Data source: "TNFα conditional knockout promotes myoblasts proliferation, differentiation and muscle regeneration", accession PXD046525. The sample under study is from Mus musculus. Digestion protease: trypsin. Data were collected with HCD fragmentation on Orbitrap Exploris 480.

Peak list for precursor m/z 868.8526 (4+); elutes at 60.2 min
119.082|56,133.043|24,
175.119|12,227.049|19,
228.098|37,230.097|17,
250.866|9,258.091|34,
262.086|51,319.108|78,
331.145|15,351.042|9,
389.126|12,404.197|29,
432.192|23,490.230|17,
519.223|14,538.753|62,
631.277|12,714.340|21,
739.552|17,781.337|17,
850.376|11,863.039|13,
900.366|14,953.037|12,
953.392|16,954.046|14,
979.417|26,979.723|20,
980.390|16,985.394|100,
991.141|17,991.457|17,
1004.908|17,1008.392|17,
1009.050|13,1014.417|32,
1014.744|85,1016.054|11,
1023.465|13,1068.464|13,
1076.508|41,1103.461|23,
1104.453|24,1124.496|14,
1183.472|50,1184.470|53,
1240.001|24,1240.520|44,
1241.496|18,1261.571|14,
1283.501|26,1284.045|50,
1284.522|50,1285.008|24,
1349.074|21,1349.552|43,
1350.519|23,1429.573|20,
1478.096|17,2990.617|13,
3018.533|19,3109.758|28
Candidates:
- TC[+57.0215]GISPC[+57.0215]MSLC[+57.0215]AEC[+57.0215]FHQGDHTGHDFNMFR | very strong
Mods: carbamidomethylation on C2, carbamidomethylation on C7, carbamidomethylation on C11 and carbamidomethylation on C14; Precursor error: +1.2 ppm; Matched intensity: 39%; Backbone bonds with an ion: 14 of 28; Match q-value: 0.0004; From protein: E3 ubiquitin-protein ligase UBR3 (Ubr3, Q5U430); Position in protein: 135-163; Measured neutral mass: 3471.381 Da; Order not shown by the fragments: T1-C2, C7-S9, A12-H16, Q17-D19, G22-D24, F25-F28
Fragment matches:
* 133.04 = imm(C(cam))
* 175.12 = y1
* 262.09 = b2
* 319.11 = b3
* 331.15 = int C[+57.0215]GI
* 404.20 = a4
* 432.19 = b4
* 519.22 = b5
* 631.28 = y10++
* 714.34 = y5
* 781.34 = y13++
* 953.04 = y23+++
* 985.39 = y24+++
* 1014.42 = y25+++
* 1014.74 = y25+++ iso1
* 1023.47 = y8
* 1103.46 = y18++
* 1124.50 = y9
* 1183.47 = y19++
* 1240.00 = y20++
* 1261.57 = y10